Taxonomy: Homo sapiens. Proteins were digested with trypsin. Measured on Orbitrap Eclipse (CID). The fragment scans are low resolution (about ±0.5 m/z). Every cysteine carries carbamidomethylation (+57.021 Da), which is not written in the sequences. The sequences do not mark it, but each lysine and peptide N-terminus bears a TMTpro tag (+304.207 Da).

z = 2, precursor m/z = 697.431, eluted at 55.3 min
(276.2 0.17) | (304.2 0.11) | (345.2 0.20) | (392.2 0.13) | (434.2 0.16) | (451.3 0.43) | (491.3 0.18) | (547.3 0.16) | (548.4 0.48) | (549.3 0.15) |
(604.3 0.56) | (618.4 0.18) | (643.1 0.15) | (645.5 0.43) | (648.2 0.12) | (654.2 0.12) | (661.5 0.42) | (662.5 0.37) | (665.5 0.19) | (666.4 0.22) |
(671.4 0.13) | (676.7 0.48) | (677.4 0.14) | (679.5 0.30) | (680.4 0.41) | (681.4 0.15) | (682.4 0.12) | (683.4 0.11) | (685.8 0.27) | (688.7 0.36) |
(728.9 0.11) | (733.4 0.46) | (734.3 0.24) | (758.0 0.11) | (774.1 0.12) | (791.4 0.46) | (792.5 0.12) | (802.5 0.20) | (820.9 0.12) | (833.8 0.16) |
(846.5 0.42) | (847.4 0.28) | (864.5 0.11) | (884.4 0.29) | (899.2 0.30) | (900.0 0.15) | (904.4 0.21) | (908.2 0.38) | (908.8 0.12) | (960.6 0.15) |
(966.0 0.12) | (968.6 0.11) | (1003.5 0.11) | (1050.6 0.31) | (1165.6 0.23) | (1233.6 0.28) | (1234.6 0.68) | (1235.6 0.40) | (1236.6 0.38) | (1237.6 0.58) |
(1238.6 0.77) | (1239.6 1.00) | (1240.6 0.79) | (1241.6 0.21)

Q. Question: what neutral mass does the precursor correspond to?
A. A neutral mass of 1392.847 Da follows from (m/z − 1.00728) × 2.

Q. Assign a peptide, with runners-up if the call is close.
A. ELADLPK
Confidence in the match: 99%

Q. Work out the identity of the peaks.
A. 548.4 y2; 733.4 b4; 451.3 y1; 661.5 y3; 846.5 b5; 688.7 precursor-18(2+); 734.3 b4 iso1; 618.4 b3; 434.2 b1; 547.3 b2; 960.6 y6; 549.3 y2 iso1

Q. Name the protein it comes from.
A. U3 small nucleolar RNA-associated protein 14 homolog A (UTP14A, Q9BVJ6), residues 18 to 24 (other genes whose proteins hold it: 2).